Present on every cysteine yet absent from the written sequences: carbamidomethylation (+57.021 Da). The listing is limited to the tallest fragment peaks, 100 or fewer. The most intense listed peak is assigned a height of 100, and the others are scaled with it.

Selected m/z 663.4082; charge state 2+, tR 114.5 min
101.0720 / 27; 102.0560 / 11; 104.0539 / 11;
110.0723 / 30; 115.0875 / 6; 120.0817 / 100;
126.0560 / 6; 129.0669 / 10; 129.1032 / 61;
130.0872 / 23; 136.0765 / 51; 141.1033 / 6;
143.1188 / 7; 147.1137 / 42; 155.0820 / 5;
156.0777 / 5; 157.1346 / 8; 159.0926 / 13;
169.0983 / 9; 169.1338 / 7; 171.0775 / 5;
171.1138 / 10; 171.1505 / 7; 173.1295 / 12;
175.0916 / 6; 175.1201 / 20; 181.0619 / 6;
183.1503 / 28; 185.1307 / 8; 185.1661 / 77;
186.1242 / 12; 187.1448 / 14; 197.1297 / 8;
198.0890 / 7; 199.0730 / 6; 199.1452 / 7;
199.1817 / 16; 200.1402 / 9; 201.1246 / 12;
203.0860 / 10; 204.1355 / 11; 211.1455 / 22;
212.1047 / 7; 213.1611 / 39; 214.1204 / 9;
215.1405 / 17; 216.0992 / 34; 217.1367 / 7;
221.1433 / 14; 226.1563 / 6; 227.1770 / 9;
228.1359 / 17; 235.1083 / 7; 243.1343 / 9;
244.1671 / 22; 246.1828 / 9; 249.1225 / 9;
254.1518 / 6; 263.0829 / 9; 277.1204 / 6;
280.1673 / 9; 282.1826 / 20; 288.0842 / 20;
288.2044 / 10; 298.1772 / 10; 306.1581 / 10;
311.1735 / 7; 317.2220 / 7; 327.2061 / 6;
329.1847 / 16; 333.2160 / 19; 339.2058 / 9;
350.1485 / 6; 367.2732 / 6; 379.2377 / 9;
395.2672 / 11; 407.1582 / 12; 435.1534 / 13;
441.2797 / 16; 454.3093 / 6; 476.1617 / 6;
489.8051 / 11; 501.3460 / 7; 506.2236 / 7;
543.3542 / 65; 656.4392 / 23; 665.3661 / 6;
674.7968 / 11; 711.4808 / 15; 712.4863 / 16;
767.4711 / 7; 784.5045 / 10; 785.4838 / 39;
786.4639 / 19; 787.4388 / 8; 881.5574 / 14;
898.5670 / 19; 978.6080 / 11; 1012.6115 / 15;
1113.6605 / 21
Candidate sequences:
  VLTNLELPLSVK (0.99)
PTMs: none | Formula: C61H108N14O18 | Precursor error: +4.0 ppm | Explained intensity: 33% | Bonds covered: 9 of 11 | Organism: Candida albicans | Precursor neutral mass: 1324.802 Da | Order taken from the database: V1-L2, P8-L9
Annotation: 147.1137 y(1); 246.1828 y(2); 333.2160 y(3); 543.3542 y(5); 656.4392 y(6); 785.4838 y(7); 898.5670 y(8); 1012.6115 y(9); 1113.6605 y(10); 213.1611 b(2); 129.1032 y(1)-H2O; 130.0872 y(1)-NH3; 767.4711 y(7)-H2O; 185.1661 a(2); 280.1673 int. PLS-H2O; 298.1772 int. PLS; 311.1735 int. LTN-H2O; 329.1847 int. LTN; 102.0560 immonium E

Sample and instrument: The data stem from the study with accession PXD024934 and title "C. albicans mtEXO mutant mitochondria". The sample under study is from Candida albicans. Recorded for this sample: material: isolated mitochondria; extract: FASP trypsin digest. Proteolysis was carried out with trypsin. The spectra come from LTQ Orbitrap Elite, and fragmentation was by HCD.